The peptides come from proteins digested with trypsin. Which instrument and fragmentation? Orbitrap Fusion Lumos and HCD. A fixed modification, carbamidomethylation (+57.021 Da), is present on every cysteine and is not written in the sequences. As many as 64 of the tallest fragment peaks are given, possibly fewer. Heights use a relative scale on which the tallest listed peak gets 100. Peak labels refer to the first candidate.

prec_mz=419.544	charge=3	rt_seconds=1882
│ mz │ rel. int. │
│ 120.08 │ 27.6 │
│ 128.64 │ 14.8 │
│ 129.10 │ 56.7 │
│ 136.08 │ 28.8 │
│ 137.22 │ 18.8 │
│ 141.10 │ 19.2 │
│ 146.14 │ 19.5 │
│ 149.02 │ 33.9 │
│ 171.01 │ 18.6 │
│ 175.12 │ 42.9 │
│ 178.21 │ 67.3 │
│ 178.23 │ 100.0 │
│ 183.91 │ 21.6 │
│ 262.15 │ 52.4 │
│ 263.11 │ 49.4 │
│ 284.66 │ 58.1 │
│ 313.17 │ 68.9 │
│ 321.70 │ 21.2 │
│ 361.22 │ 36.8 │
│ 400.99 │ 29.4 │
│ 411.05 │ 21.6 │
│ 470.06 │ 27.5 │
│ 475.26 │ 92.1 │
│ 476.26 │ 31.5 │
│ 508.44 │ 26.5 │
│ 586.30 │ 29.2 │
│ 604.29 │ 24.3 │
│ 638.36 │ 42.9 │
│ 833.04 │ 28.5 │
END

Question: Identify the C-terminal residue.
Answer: Residue: arginine (R).

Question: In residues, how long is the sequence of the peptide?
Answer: 9 residues long.

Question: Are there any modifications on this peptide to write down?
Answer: Yes: a diglycine remnant of ubiquitin on K2.

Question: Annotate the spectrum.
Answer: 175.12 is y1, 262.15 is y2, 361.22 is y3, 475.26 is y4, 586.30 is y5-H2O, 604.29 is y5

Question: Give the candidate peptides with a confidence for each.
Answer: HK(gg)CIENVSR
Conf.: 99%

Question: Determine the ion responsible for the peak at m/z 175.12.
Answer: m/z 175.12 = y1; the last residue (R), charge 1+.

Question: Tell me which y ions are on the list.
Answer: y1, y2, y3, y4 and y5.